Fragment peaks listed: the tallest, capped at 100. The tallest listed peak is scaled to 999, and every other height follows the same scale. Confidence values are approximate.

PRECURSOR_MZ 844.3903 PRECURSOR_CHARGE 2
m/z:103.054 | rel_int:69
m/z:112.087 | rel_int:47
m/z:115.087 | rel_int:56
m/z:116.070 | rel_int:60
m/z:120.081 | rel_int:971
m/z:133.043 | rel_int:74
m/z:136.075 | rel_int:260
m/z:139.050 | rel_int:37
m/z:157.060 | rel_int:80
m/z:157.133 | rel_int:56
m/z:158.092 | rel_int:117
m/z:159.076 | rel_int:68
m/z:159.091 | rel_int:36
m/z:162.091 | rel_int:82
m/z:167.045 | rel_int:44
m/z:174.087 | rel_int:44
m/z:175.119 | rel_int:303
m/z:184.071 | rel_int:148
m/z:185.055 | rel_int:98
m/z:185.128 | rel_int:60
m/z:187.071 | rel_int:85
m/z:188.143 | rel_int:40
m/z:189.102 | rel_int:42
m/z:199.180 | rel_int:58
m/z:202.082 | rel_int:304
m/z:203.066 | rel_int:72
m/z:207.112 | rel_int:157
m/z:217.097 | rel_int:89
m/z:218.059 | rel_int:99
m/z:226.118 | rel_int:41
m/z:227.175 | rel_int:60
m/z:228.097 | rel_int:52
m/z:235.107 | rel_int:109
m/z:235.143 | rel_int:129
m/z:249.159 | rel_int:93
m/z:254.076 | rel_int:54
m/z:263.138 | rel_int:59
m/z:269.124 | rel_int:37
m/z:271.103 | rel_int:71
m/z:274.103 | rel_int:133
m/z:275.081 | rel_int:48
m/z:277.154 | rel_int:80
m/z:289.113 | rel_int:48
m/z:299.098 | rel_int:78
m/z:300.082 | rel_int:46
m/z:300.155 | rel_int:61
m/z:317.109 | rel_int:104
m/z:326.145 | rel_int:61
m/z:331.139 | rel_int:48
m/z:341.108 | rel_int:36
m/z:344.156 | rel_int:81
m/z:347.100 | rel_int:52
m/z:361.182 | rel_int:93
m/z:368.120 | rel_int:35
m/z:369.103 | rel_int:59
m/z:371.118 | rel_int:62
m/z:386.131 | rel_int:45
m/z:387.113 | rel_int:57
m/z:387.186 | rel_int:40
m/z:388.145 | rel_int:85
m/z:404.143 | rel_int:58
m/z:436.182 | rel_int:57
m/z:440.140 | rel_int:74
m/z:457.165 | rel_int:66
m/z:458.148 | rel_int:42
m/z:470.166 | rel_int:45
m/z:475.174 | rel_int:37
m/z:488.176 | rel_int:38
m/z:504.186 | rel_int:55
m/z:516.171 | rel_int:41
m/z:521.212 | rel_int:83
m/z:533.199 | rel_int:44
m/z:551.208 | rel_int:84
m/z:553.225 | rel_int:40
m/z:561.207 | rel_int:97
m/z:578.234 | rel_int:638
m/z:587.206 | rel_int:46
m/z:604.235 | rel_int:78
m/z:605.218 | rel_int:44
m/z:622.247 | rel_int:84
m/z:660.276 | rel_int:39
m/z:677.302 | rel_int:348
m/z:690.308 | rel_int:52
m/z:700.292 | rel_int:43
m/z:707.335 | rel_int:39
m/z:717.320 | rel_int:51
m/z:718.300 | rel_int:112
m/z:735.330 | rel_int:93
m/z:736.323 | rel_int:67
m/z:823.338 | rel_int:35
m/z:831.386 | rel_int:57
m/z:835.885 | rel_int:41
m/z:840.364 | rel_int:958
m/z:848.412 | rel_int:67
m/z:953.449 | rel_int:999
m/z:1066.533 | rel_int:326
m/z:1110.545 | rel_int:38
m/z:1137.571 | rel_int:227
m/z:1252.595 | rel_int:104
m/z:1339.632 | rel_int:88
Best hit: FSNSDAIIYVGC[Carbamidomethyl]GER
Estimated confidence: firm, 99%
Molecular formula: C72H110N20O25S
Precursor error: -0.7 ppm
Matched intensity: 84%
Cleavages seen: 12 of 14
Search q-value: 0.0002
Source protein: H(+)-transporting two-sector ATPase (bma-vha-13, A0A0J9XZN0)
Taxon: Brugia malayi
Peak annotations: y(1) at 175.119, y(3) at 361.182, y(4) at 521.212, y(5) at 578.234, y(6) at 677.302, y(7) at 840.364, y(8) at 953.449, y(9) at 1066.533, y(10) at 1137.571, y(11) at 1252.595, y(12) at 1339.632, b(2) at 235.107, b(4) at 436.182, b(5) at 551.208, b(6) at 622.247, b(7) at 735.330, b(8) at 848.412, b(10) at 1110.545, y(1)-NH3 at 158.092, y(3)-NH3 at 344.156, y(4)-NH3 at 504.186, y(5)-NH3 at 561.207, y(6)-NH3 at 660.276, y(7)-NH3 at 823.338, b(2)-H2O at 217.097, b(3)-H2O at 331.139, b(5)-H2O at 533.199, b(6)-H2O at 604.235, b(6)-NH3 at 605.218, b(7)-H2O at 717.320, b(7)-NH3 at 718.300, b(8)-NH3 at 831.386, a(2) at 207.112, a(7) at 707.335, int AI-CO at 157.133, int DA-CO at 159.076, int SN-CO at 174.087, int SN-H2O at 184.071, int SD-H2O at 185.055, int AI at 185.128, int DA at 187.071, int II-CO at 199.180, int SN at 202.082, int SD at 203.066, int GC[Carbamidomethyl] at 218.059, int II at 227.175, int YV-CO at 235.143, int IY-CO at 249.159, int YV at 263.138, int SNS-H2O at 271.103, int SDA at 274.103, int GC[Carbamidomethyl]G at 275.081, int IY at 277.154, int SNS at 289.113, int NSD-H2O at 299.098, int DAI at 300.155, int NSD at 317.109, int C[Carbamidomethyl]GE at 347.100, int SDAI at 387.186, int NSDA at 388.145, int SNSD at 404.143, imm R-NH3 at 112.087, imm F at 120.081, imm C(cam) at 133.043, imm Y at 136.075

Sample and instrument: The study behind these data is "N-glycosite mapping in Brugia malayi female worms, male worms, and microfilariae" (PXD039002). Taxon: Brugia malayi. Sample details: material: microfilariae; time: microfilariae; treatment: PNGase F deglycosylation in 18O water; extract: total tryptic peptides (no enrichment). The digest was prepared with trypsin. For these measurements the instrument was Q Exactive and fragmentation was done by HCD.